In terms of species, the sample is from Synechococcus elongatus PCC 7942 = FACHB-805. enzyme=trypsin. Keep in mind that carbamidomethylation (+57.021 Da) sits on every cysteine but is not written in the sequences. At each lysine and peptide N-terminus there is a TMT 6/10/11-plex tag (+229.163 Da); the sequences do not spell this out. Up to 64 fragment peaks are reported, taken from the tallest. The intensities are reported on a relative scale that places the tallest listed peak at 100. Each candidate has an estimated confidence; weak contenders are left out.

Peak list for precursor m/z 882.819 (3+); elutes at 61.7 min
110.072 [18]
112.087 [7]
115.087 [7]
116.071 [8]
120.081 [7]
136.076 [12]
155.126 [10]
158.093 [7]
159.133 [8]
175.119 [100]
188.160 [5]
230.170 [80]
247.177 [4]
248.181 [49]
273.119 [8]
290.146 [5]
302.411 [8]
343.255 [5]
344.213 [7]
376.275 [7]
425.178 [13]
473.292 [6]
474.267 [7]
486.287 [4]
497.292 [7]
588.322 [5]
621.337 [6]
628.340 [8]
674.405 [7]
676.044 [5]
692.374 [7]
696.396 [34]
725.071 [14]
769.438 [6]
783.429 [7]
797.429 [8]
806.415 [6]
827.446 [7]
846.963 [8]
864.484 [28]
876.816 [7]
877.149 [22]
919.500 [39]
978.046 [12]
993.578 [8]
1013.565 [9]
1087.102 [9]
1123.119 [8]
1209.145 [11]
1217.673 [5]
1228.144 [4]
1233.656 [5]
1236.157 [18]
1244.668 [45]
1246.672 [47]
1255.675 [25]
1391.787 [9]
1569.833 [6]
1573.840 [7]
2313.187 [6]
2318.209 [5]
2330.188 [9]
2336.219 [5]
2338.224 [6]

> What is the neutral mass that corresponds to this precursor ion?
The expression (m/z − 1.00728) × 3 evaluates to 2645.435 Da.

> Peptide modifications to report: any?
No modifications to list.

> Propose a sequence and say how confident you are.
NKYEFDKDLNAFALDR
Confidence in the match: 99%
Competing matches: none

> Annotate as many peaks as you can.
175.12 -> y1; 230.17 -> whole tag; 919.50 -> y8; 696.40 -> y10²⁺; 864.48 -> b8²⁺; 1255.68 -> b6; 877.15 -> precursor-NH3³⁺; 136.08 -> immonium Y; 978.05 -> b10²⁺; 1013.57 -> b11²⁺; 1391.79 -> y10; 1087.10 -> b12²⁺; 628.34 -> b6²⁺; 993.58 -> b4; 273.12 -> y2-NH3; 120.08 -> immonium F; 112.09 -> immonium R-NH3; 158.09 -> y1-NH3; 876.82 -> precursor-H2O³⁺; 827.45 -> y12²⁺; 497.29 -> b4²⁺; 474.27 -> y4; 692.37 -> y6; 344.21 -> b1; 621.34 -> y5; 806.42 -> y7; 473.29 -> internal DK; 290.15 -> y2; 588.32 -> internal DKD